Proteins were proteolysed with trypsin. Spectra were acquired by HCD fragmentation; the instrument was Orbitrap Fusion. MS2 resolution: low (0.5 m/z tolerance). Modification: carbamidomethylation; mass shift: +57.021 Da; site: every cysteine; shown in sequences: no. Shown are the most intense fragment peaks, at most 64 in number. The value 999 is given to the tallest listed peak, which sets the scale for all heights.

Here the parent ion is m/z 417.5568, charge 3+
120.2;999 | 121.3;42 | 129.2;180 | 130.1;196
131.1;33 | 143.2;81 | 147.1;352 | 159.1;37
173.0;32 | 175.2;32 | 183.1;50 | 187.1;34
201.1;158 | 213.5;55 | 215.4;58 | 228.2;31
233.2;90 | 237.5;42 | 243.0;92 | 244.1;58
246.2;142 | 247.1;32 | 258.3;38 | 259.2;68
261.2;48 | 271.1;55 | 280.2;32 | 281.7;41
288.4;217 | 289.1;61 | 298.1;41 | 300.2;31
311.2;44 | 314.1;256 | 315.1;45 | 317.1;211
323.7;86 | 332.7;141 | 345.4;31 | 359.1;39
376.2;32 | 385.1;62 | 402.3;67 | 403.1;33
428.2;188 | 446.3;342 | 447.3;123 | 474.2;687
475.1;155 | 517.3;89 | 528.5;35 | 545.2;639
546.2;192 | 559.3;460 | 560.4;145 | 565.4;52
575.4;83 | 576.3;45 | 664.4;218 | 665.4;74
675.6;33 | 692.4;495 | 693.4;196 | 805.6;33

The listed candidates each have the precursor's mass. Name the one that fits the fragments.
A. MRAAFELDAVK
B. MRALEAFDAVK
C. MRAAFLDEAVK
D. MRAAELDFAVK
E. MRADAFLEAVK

E. b and y ions with a match: 11 for A, 8 for B, 13 for C, 12 for D and 15 for E.

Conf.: firm
Annotated peaks:
147.1 y1
246.2 y2
317.1 y3
446.3 y4
559.3 y5
280.2 y5++
474.2 b4
545.2 b5
692.4 b6
130.1 y1-NH3
228.2 y2-H2O
300.2 y3-NH3
428.2 y4-H2O
120.2 Imm-F
447.3 y4 M+1
475.1 b4 M+1
546.2 b5 M+1
693.4 b6 M+1